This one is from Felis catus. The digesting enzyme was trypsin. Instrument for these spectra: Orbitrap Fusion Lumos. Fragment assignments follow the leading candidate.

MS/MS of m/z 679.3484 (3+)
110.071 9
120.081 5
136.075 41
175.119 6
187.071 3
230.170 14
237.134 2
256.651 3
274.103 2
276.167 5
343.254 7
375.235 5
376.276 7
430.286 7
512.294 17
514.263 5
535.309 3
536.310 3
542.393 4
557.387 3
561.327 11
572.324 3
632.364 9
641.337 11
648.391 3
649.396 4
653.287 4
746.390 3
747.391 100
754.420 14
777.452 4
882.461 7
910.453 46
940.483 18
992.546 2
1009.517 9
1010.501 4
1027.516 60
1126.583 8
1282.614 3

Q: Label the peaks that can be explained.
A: {"y1": 175.12, "y2": 276.17, "y3": 375.24, "y4": 512.29, "y4++": 256.65, "y5": 641.34, "y6": 754.42, "y8": 940.48, "y9": 1027.52, "y9++": 514.26, "y10": 1126.58, "b1": 343.25, "b2": 430.29, "b3": 561.33, "b4": 632.36, "b5": 747.39, "b6": 910.45, "b7": 1009.52, "b10": 1282.61, "a6": 882.46, "int AD": 187.07, "int HV": 237.13, "int SGE": 274.10, "imm. H": 110.07, "imm. Y": 136.08, "whole tag": 230.17}

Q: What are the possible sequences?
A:
* [TMT6plex]-ISMADYVSGELEHVTR (confident, 99%)

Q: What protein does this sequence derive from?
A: ATP-dependent 6-phosphofructokinase (PFKL, A0ABI7XWV2), residues 793 to 808.

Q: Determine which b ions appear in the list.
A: b1, b2, b3, b4, b5, b6, b7 and b10.

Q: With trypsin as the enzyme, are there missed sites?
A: The peptide contains none.

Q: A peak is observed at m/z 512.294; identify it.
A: The annotation at m/z 512.294 is y4, which stands for the last 4 residues (HVTR), charge 1+.